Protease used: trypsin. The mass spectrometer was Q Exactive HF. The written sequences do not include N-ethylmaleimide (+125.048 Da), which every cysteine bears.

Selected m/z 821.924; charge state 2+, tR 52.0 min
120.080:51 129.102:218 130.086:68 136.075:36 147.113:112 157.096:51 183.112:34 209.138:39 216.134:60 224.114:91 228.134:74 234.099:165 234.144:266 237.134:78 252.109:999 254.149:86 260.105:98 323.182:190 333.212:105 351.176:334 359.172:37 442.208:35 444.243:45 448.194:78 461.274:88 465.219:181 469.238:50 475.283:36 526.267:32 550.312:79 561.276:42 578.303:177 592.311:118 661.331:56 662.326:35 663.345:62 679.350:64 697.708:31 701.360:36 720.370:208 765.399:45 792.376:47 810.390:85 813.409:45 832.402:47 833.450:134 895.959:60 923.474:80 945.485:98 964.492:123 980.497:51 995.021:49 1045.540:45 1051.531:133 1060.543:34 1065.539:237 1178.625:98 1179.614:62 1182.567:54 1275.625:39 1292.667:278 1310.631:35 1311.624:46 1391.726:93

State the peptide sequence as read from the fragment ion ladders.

Precursor at m/z 821.924 and 2+, hence neutral mass 1641.833 Da.

The y series goes from the C-terminus, and its starting value is water plus a proton (19.018):
y1 147.113: +128.095 = K
y2 234.144: +87.031 = S
y3 333.212: +99.068 = V
y4 461.274: +128.062 = Q
y5 592.311: +131.037 = M
y6 663.345: +71.034 = A
y7 720.370: +57.025 = G
y8 833.450: +113.080 = L/I
y9 964.492: +131.042 = M
y10 1065.539: +101.047 = T
y11 1178.625: +113.086 = L/I
y12 1292.667: +114.042 = N
y13 1391.726: +99.059 = V
Step from the last y ion to MH+: 251.11 = a gap, perhaps H + N

The b series is read from the N-terminus and starts from a proton (1.007):
b? 252.109: +251.102 = a gap, perhaps H + N
b? 351.176: +99.067 = V
b? 465.219: +114.043 = N
b? 578.303: +113.084 = L/I
b? 679.350: +101.047 = T
b? 810.390: +131.040 = M
b? 923.474: +113.084 = L/I
b? 980.497: +57.023 = G
b? 1051.531: +71.034 = A
b? 1182.567: +131.036 = M
b? 1310.631: +128.064 = Q
(MH+ - H2O) less the final b ion: 314.20 = residues left unassigned

Sequence with mass gaps: [251.102]VNLTMLGAMQVSK. Each L may be isoleucine.

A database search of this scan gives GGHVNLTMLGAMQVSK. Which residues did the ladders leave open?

Gap 251.102 -> GGH (251.102)
The whole peptide comes to 1641.833 Da, against 1641.833 measured.

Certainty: 99%
Matched peaks: y1-18 (129.10), y1-17 (130.09), y1 (147.11), int(HV-28) (209.14), y2-18 (216.13), a3 (224.11), int(NL) (228.13), b3-18 (234.10), y2 (234.14), int(HV) (237.13), b3 (252.11), int(MQ) (260.11), a4 (323.18), y3 (333.21), b4 (351.18), int(MQV) (359.17), y4-17 (444.24), b5-17 (448.19), y4 (461.27), b5 (465.22), b11^2 (526.27), b6-17 (561.28), b6 (578.30), y5 (592.31), b7-17 (662.33), y6 (663.35), b7 (679.35), y7 (720.37), b8-18 (792.38), b8 (810.39), precursor-17^2 (813.41), y8 (833.45), b9 (923.47), y9 (964.49), b10 (980.50), b11 (1051.53), y10 (1065.54), y11 (1178.63), b12 (1182.57), y12 (1292.67), b13 (1310.63), b13 M+1 (1311.62), y13 (1391.73)